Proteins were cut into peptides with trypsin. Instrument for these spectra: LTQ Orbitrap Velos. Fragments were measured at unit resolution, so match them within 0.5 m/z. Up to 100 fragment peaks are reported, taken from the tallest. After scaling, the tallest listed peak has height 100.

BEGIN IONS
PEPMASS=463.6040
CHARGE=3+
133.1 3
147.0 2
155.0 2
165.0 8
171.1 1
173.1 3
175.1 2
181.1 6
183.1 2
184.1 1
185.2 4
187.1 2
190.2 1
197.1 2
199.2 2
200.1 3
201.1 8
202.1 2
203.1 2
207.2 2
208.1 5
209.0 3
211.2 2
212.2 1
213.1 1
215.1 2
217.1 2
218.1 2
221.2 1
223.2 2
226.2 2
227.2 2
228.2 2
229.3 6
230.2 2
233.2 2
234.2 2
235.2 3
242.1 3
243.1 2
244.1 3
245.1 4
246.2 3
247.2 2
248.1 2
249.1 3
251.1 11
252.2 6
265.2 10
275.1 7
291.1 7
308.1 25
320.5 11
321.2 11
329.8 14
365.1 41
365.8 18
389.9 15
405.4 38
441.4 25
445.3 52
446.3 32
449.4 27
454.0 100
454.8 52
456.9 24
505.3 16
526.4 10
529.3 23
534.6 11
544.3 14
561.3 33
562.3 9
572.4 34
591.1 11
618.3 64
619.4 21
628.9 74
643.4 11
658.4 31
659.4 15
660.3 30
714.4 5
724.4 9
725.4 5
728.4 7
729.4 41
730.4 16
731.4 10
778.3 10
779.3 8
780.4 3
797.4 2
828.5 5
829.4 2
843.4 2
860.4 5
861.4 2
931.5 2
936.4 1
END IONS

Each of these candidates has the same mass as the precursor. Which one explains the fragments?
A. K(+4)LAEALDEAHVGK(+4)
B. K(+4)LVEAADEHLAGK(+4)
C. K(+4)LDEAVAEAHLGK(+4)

Answer: C (K(+4)LDEAVAEAHLGK(+4)).

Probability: 99%
Peak annotations: y2 (208.1), y3 (321.2), y5 (529.3), y5++ (265.2), y6 (658.4), y6++ (329.8), y7 (729.4), y7++ (365.1), y8 (828.5), y11++ (572.4), y12++ (628.9), b3++ (181.1), b5 (561.3), b6 (660.3), b8 (860.4), b10++ (534.6), b11++ (591.1), y1-H2O (133.1), b2-H2O (228.2), b2-NH3 (229.3), b5-NH3 (544.3), b6-NH3 (643.4), b7-NH3 (714.4), b8-NH3 (843.4), b5 iso1 (562.3), y6 iso1 (659.4), y7 iso1 (730.4), y8 iso1 (829.4), b8 iso1 (861.4)